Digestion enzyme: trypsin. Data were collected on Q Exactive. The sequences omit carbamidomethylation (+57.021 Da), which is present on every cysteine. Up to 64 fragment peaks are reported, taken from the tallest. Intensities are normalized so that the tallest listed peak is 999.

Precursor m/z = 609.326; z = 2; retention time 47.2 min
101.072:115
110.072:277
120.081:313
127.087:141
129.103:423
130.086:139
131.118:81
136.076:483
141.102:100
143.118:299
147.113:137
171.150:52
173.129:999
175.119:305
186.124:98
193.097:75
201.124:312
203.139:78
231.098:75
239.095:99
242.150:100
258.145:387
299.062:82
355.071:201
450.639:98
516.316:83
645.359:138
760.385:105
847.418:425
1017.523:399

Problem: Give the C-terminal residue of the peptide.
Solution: Arginine (R).

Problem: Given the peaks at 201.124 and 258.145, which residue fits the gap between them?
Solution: Gap 57.021: glycine (G), residue mass 57.021.

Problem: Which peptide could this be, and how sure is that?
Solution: SLGLSDEEIVR
Conf.: 99%
Runners-up: nothing close

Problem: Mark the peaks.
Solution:
* 175.119 = y1
* 516.316 = y4
* 645.359 = y5
* 760.385 = y6
* 847.418 = y7
* 1017.523 = y9
* 201.124 = b2
* 258.145 = b3
* 173.129 = a2

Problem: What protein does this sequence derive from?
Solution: Leucine--tRNA ligase, cytoplasmic (LARS1, A0A9L0TVJ4), residues 179 to 189.

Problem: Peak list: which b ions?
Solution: b2 and b3.